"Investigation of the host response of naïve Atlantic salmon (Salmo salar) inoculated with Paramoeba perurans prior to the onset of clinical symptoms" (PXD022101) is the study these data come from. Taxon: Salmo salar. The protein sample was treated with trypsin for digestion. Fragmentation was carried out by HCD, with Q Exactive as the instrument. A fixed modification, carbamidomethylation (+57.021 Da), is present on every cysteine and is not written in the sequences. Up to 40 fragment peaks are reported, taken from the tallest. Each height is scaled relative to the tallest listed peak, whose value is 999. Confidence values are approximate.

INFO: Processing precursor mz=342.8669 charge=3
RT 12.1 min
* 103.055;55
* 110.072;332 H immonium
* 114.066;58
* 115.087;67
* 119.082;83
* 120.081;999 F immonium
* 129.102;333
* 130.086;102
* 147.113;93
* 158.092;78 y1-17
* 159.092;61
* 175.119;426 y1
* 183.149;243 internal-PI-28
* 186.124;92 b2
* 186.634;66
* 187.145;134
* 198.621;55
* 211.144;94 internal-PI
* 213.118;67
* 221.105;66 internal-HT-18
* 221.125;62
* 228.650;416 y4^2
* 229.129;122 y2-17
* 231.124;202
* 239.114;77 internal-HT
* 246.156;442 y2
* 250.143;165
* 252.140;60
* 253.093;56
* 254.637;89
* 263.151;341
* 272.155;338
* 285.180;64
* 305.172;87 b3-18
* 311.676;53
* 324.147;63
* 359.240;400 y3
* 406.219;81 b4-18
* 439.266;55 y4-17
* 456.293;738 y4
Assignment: GKHTFPIAR (99%)
Mods: none | Molecular formula: C47H75N15O11 | Theoretical neutral mass: 1025.5770 Da | Precursor error: +1.8 ppm | Share of listed intensity explained: 64% | Bond coverage: 5 of 8 | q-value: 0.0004 | Protein's organism: Salmo salar | Neutral mass: 1025.579 Da